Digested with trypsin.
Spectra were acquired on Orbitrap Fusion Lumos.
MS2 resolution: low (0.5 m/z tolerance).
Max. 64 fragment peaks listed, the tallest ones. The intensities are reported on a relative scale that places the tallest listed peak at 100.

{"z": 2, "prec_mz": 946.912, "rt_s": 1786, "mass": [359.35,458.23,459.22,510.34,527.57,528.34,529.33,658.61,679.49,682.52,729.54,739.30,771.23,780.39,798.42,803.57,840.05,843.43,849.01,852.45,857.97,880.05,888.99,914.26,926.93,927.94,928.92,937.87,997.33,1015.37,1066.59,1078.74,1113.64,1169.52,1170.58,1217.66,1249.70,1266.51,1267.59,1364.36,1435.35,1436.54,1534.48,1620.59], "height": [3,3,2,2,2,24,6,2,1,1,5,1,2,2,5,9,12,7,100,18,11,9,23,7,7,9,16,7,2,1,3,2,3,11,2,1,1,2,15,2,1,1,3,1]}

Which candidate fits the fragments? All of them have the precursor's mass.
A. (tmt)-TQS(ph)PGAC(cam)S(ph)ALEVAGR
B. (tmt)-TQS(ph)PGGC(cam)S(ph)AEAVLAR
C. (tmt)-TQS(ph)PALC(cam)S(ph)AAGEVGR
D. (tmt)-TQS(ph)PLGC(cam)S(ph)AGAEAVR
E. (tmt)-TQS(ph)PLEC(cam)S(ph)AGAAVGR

Best fit: B
Matching the b and y ions to the spectrum gives 6 for A, 15 for B, 3 for C, 5 for D and 5 for E.

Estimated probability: 98%
Fragment annotation: 359.35 y(3), 458.23 y(4), 658.61 y(6), 729.54 y(7), 1113.64 y(10), 1267.59 y(12), 780.39 b(5), 997.33 b(7), 1534.48 b(12), 798.42 y(8)-98, 1169.52 y(12)-98, 528.34 b(3)-98, 682.52 b(5)-98, 739.30 b(6)-98, 1066.59 b(8)-98, 1266.51 b(10)-98, 1436.54 b(12)-98, 937.87 prec-18^2